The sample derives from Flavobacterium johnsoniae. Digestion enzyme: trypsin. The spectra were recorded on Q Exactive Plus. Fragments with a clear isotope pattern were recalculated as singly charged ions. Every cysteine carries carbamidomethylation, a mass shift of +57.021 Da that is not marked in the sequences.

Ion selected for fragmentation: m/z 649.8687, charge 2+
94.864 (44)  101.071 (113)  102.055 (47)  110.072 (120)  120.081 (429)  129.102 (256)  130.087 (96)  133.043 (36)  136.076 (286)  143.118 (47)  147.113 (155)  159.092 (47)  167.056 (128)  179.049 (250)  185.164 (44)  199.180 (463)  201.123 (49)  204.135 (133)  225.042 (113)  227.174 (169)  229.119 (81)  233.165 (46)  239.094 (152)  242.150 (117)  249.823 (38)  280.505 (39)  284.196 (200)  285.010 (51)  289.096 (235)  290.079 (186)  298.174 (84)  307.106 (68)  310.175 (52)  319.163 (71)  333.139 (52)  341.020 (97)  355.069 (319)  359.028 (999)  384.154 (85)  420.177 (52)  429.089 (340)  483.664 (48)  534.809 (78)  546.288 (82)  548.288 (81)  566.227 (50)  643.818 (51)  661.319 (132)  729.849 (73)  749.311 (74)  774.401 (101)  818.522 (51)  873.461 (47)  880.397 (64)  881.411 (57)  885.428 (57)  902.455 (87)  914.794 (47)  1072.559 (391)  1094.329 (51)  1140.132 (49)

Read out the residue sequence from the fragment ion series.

Charge 2+ and m/z 649.8687 put the neutral mass of the precursor at 1297.723 Da.

y series (read from the C-terminus; start 19.018, water plus a proton):
y1 147.113: +128.095 = K
y2 204.135: +57.022 = G
y3 319.163: +115.028 = D
y5 546.288: +227.125 = possibly A + R, or L/I + N, or Q + V (order not shown)
y6 661.319: +115.031 = D
y7 774.401: +113.082 = L/I
y8 902.455: +128.054 = Q
y10 1072.559: +170.104 = possibly A + V, or G + L/I (order not shown)
Last y -> MH+ (whole peptide): 226.17 = maybe L/I + L/I

b ladder as read from the N-terminus, with a proton (1.007) as the base:
b2 227.174: +226.167 = maybe L/I + L/I
b3 284.196: +57.022 = G

Joining the ladders at b 284.196 and y 902.455: 113.09 = L/I

Together the steps give {226.167}GLQLD{227.125}DGK, with each open stretch written as its mass. L stands for leucine or isoleucine, which have the same mass.

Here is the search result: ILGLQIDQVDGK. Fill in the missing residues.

IL weighs 226.168, for the gap of 226.167.
QV weighs 227.127, for the gap of 227.125.
Calculated mass 1297.724 Da; observed 1297.723 Da.

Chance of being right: 99%
Peak identities: a(2) at 199.18, y(10) at 1072.56, y(1)-H2O at 129.10, b(3) at 284.20, b(2) at 227.17, y(1) at 147.11, y(2) at 204.14, y(6) at 661.32, Imm-Q at 101.07, y(7) at 774.40, y(1)-NH3 at 130.09, y(8) at 902.46, y(5) at 546.29, y(3) at 319.16, y(8)-NH3 at 885.43